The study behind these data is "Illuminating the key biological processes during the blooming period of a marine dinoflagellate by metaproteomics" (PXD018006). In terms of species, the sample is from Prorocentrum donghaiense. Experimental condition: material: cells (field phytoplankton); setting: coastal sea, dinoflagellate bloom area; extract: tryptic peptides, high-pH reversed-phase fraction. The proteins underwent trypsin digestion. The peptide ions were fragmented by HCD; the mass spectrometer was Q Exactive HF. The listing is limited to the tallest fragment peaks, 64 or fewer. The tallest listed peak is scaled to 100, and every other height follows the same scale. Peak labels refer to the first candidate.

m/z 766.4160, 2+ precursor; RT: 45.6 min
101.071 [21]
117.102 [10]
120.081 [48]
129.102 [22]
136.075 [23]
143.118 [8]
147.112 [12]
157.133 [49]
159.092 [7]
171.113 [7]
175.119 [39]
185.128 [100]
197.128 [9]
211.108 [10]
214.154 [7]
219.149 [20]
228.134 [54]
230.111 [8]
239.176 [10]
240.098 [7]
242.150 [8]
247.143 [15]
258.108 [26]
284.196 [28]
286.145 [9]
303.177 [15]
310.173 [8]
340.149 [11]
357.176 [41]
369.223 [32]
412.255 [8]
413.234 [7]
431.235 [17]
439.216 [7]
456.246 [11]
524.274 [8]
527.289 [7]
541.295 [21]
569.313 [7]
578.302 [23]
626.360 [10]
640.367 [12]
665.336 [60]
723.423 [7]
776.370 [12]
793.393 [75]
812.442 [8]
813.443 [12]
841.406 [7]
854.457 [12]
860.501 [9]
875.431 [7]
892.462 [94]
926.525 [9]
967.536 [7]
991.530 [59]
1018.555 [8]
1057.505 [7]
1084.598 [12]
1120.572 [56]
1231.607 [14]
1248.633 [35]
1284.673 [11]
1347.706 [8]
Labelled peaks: 101.071 -> imm. Q; 120.081 -> imm. F; 157.133 -> a2; 175.119 -> y1; 185.128 -> b2; 228.134 -> int. VQ; 230.111 -> int. QE-CO; 240.098 -> int. QE-H2O; 258.108 -> int. QE; 284.196 -> b3; 303.177 -> y2; 357.176 -> int. VQE; 412.255 -> b4; 431.235 -> y3; 456.246 -> int. VQEV; 524.274 -> b5-NH3; 541.295 -> b5; 578.302 -> y4; 640.367 -> b6; 665.336 -> y5; 776.370 -> y6-NH3; 793.393 -> y6; 875.431 -> y7-NH3; 892.462 -> y7; 991.530 -> y8; 1120.572 -> y9; 1231.607 -> y10-NH3; 1248.633 -> y10; 1347.706 -> y11
Top hit: ALVQEVVQSFQQR
Posterior probability: 99%
Mods: none; Elemental formula: C67H110N20O21; Calculated monoisotopic mass: 1530.8154 Da; Precursor mass error: +1.3 ppm; Share of listed intensity explained: 72%; Cleavages seen: 11 of 12; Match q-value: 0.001; Source protein: Uncharacterized protein (PCOR1329_LOCUS83561, A0ABN9YCA1); Observed mass: 1530.817 Da; Residues whose order the peaks leave open: A1-L2